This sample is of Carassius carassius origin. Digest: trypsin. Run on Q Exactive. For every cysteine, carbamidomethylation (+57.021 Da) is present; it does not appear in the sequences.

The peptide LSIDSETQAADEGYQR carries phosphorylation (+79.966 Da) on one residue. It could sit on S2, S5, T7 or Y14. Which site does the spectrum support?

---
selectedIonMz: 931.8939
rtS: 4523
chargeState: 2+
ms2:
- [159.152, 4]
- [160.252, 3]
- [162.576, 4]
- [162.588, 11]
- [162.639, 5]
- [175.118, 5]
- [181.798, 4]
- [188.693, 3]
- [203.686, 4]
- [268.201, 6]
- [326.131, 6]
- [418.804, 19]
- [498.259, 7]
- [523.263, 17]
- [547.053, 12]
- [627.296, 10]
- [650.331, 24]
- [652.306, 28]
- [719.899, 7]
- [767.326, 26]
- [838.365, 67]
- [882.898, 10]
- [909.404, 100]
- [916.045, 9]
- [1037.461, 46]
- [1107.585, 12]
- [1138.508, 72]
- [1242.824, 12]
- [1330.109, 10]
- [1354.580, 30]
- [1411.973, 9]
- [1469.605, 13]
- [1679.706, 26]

It sits on S2: LS(ph)IDSETQAADEGYQR. S2, not S5, is consistent with y12 at 1354.580 and y13 at 1469.605. Evidence: y10 at 1138.508, y12 at 1354.580 and y13 at 1469.605. Fits S2. Does not fit T7. y7 at 838.365, y8 at 909.404 and y10 at 1138.508 can be matched with the modification on S2, but not with it on Y14.

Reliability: 99%
Fragment assignments: [(175.118, "y1"), (498.259, "b5-H3PO4"), (523.263, "y4"), (627.296, "b6-H3PO4"), (652.306, "y5"), (767.326, "y6"), (838.365, "y7"), (882.898, "parent-H3PO4²⁺"), (909.404, "y8"), (1037.461, "y9"), (1138.508, "y10"), (1354.580, "y12"), (1469.605, "y13")]